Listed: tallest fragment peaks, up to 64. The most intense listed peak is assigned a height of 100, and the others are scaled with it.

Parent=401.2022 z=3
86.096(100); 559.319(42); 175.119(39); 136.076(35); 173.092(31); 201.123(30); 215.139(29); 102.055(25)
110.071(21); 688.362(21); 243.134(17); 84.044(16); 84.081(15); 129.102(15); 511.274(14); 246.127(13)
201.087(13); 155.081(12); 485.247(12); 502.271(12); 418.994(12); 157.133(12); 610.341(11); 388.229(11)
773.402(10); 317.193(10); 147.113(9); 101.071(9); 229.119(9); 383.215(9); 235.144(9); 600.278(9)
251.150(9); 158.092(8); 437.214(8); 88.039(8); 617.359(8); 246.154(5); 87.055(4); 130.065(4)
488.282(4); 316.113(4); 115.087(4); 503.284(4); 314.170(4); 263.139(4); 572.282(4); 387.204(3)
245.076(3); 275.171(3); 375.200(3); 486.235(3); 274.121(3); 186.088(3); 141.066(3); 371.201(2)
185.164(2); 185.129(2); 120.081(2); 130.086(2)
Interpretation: AEDIYVQAHR [99%]
PTMs: none
Molecular formula: C52H80N16O17
Theoretical neutral mass: 1200.5887 Da
Matched intensity: 48%
Organism: Caenorhabditis elegans
Fragment annotation:
84.04: immonium E-H2O
86.10: immonium L/I
88.04: immonium D
101.07: immonium Q
102.06: immonium E
110.07: immonium H
136.08: immonium Y
158.09: y1-NH3
173.09: a2
175.12: y1
201.09: b2
316.11: b3
383.22: y3
387.20: y6++
511.27: y4
610.34: y5
773.40: y6

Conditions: Taxonomy: Caenorhabditis elegans. The sample: material: whole animals, neuronal proteins labelled by TurboID; genotype: pkc-1(nj3) loss of function; pan-neuronal TurboID; time: young adult; extract: streptavidin-enriched proteins, total peptides. The digest was prepared with trypsin. The spectra come from Q Exactive HF, and fragmentation was by HCD.